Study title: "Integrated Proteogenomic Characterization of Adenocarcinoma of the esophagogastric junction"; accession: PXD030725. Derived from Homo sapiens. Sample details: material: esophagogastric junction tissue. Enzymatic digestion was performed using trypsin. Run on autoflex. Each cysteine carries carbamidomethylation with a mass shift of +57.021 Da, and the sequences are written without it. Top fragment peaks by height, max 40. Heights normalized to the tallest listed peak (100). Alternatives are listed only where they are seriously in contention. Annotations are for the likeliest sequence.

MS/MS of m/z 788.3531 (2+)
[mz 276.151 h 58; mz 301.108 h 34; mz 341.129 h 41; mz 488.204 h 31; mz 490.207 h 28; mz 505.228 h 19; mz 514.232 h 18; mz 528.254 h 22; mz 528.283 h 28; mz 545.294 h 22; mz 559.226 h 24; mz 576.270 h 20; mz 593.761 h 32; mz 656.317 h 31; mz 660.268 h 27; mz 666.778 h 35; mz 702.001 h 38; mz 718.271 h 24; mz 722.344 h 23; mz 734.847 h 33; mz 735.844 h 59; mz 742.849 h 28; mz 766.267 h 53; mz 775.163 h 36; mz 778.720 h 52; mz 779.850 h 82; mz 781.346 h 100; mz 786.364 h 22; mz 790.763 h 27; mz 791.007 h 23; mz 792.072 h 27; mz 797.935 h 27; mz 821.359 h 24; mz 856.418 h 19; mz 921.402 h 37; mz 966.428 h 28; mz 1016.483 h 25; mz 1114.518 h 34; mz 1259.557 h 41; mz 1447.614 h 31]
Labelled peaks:
* 276.151 = y2 +EK
* 505.228 = y4 +DN
* 576.270 = y5 +A
* 1259.557 = y11
* 656.317 = b5
* 593.761 = b10++
* 488.204 = y4-NH3
* 559.226 = y5-NH3
* 779.850 = precursor-NH3++
Plausible peptides: {"CRPLEENTADNEK": 0.99}
Modified residues: only the fixed ones
Formula: C62H102N20O26S
Backbone bonds with an ion: 6 of 12
Protein match: E3 SUMO-protein ligase RanBP2 (RANBP2, P49792)
Organism: Homo sapiens
Order taken from the database: C1-R2, P3-E5, E6-T8, E12-K13